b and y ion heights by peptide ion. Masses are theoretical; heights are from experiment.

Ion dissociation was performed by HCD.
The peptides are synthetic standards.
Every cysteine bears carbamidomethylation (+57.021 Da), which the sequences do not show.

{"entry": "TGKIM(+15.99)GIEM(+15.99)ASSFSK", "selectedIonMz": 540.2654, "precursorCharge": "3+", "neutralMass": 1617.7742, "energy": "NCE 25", "Mz": [147.113, 159.076, 234.145, 274.149, 287.171, 302.660, 313.661, 359.202, 381.213, 387.179, 400.255, 423.723, 451.700, 468.245, 497.241, 508.242, 532.759, 536.753, 547.291, 555.277, 576.275, 604.312, 610.270, 626.314, 666.812, 717.396, 730.860, 736.842, 759.371, 773.350, 846.439, 902.392, 993.474, 1072.498], "relInt": [152, 80, 185, 27, 60, 95, 22, 261, 120, 299, 114, 353, 375, 285, 381, 29, 149, 90, 305, 915, 33, 408, 96, 999, 55, 519, 77, 13, 235, 695, 208, 762, 30, 24], "ion": ["y1", "b2", "y2", "b5^2+", "b3", "b6^2+", "y6^2+", "b7^2+", "y3", "y7^2+", "b4", "b8^2+", "y8^2+", "y4", "b9^2+", "y9^2+", "b10^2+", "y10^2+", "b5", "y5", "b11^2+", "b6", "y11^2+", "y6", "y12^2+", "b7", "y13^2+", "b14^2+", "y14^2+", "y7", "b8", "y8", "b9", "y10"]}

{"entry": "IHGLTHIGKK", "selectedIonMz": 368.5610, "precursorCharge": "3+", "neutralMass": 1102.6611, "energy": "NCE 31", "Mz": [147.113, 251.150, 275.208, 291.690, 308.172, 330.185, 332.229, 342.214, 427.266, 445.313, 495.796, 522.303, 582.372, 659.362, 683.420, 796.504, 853.525], "relInt": [593, 999, 131, 133, 306, 198, 714, 284, 586, 695, 560, 419, 210, 259, 314, 46, 145], "ion": ["y1", "b2", "y2", "y5^2+", "b3", "b6^2+", "y3", "y6^2+", "y8^2+", "y4", "y9^2+", "b5", "y5", "b6", "y6", "y7", "y8"]}

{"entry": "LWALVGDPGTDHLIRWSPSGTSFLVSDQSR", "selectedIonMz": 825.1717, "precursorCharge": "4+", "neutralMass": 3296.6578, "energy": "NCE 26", "Mz": [175.119, 300.171, 346.172, 371.208, 390.210, 484.292, 505.237, 583.360, 592.269, 690.841, 691.337, 755.409, 804.421, 848.426, 886.768, 905.776, 938.798, 951.489, 959.502, 976.493, 1000.172, 1018.532, 1038.521, 1087.061, 1272.135, 1407.694], "relInt": [91, 999, 43, 744, 121, 235, 115, 121, 355, 135, 445, 61, 243, 836, 81, 430, 507, 149, 144, 318, 581, 91, 117, 79, 150, 107], "ion": ["y1", "b2", "y6^2+", "b3", "y3", "b4", "y4", "b5", "y5", "y13^2+", "y6", "b7", "y7", "y23^3+", "y24^3+", "y25^3+", "y26^3+", "y8", "b17^2+", "y27^3+", "y28^3+", "y18^2+", "y9", "y19^2+", "y23^2+", "y26^2+"]}

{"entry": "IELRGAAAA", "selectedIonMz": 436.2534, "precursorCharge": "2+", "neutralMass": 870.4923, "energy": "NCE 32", "Mz": [161.092, 232.129, 243.134, 256.663, 320.692, 356.211, 360.188, 391.730, 512.319, 516.289, 569.341, 629.373, 640.378, 711.415, 758.416, 782.452], "relInt": [410, 16, 182, 3, 50, 45, 2, 5, 112, 73, 24, 679, 245, 999, 528, 351], "ion": ["y2", "y3", "b2", "b4^2+", "b6^2+", "b7^2+", "y5", "b8^2+", "b4", "y6", "b5", "y7", "b6", "b7", "y8", "b8"]}

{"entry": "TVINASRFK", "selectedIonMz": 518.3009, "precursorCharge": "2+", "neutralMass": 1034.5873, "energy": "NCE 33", "Mz": [147.113, 201.123, 294.181, 314.207, 361.701, 418.243, 467.777, 537.314, 608.352, 722.394, 835.478], "relInt": [588, 584, 32, 41, 59, 281, 28, 185, 502, 869, 999], "ion": ["y1", "b2", "y2", "b3", "y6^2+", "y7^2+", "y8^2+", "y4", "y5", "y6", "y7"]}